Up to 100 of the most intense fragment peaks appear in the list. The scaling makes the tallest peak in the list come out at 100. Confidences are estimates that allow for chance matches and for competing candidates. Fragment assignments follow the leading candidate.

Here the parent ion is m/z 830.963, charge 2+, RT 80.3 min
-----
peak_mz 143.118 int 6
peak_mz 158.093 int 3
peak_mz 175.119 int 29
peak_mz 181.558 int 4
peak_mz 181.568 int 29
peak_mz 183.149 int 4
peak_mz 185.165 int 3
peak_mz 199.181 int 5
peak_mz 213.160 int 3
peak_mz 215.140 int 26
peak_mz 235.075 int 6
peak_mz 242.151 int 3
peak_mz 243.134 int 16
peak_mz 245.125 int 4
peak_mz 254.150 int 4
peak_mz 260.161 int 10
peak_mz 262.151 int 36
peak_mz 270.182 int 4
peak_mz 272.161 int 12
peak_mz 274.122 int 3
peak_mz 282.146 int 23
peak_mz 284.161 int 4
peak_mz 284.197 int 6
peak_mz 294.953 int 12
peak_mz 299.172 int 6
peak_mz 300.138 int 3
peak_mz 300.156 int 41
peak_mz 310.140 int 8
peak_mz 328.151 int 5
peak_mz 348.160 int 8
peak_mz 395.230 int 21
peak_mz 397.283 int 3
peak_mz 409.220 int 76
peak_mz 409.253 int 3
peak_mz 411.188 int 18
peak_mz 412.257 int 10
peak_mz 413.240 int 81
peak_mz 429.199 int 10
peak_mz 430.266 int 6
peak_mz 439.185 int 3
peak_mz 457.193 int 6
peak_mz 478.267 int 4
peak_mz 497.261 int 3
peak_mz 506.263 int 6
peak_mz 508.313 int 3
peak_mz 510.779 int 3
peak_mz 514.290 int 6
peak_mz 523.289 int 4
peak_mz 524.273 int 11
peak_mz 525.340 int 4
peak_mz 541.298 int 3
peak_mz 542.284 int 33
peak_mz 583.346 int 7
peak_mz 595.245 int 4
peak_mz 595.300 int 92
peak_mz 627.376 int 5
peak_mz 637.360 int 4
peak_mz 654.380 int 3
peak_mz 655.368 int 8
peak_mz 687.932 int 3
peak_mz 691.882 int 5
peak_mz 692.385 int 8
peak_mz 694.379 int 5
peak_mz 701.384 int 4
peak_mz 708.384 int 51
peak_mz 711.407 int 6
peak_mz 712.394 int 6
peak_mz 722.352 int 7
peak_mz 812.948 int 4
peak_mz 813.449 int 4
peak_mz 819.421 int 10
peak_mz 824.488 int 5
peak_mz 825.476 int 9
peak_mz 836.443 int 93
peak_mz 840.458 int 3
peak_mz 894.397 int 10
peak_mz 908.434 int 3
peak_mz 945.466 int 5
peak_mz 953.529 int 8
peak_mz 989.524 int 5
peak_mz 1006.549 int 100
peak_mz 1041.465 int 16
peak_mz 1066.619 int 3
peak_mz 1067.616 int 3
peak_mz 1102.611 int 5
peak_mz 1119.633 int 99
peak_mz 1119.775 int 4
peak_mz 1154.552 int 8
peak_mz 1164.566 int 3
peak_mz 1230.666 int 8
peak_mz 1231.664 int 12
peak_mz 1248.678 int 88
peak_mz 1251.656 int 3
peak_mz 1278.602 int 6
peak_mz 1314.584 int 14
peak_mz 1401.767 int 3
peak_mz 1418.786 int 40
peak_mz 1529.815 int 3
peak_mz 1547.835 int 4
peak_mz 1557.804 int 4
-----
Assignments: 143.118 [K(ac) immonium], 158.093 [y_1-NH3], 175.119 [y_1], 215.140 [a_2], 242.151 [int. QL], 243.134 [b_2], 245.125 [y_2-NH3], 262.151 [y_2], 272.161 [int. EK(ac)-CO], 282.146 [int. EK(ac)-H2O], 284.197 [int. LK(ac)], 299.172 [int. K(ac)Q], 300.156 [int. EK(ac)], 395.230 [b_3-H2O], 409.220 [y_3], 411.188 [int. EK(ac)E-H2O], 412.257 [int. LK(ac)Q], 413.240 [b_3], 429.199 [int. EK(ac)E], 514.290 [a_4], 524.273 [b_4-H2O], 525.340 [int. LK(ac)QL], 541.298 [int. ELK(ac)Q], 542.284 [b_4], 583.346 [int. K(ac)ELK(ac)], 595.300 [y_4], 627.376 [a_5], 637.360 [b_5-H2O], 655.368 [b_5], 701.384 [y_10-NH3++], 708.384 [y_5], 819.421 [y_6-NH3], 825.476 [b_6], 836.443 [y_6], 953.529 [b_7], 989.524 [y_7-NH3], 1006.549 [y_7], 1066.619 [b_8], 1067.616 [b_8 isotope], 1102.611 [y_8-NH3], 1119.633 [y_8], 1230.666 [y_9-H2O], 1231.664 [y_9-H2O isotope], 1248.678 [y_9], 1401.767 [y_10-NH3], 1418.786 [y_10], 1529.815 [y_11-H2O], 1547.835 [y_11]
Ranked matches:
#1 LEK(ac)ELK(ac)QLWFSR: fairly confident
PTMs: acetylation on K3 and acetylation on K6 | Formula: C78H121N19O21 | Explained intensity: 79% | Bonds covered: 11 of 11 | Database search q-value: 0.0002 | Protein: Actin-related protein 2 (ARP2, P32381) | Location: 316-327 | Species: Saccharomyces cerevisiae | Precursor neutral mass: 1659.911 Da

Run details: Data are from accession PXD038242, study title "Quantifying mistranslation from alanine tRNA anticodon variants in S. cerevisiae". Sample from Saccharomyces cerevisiae. Sample details: material: cells; medium: medium lacking leucine and uracil. Enzyme used for proteolysis: trypsin. The instrument was Orbitrap Eclipse, and the fragmentation method was HCD.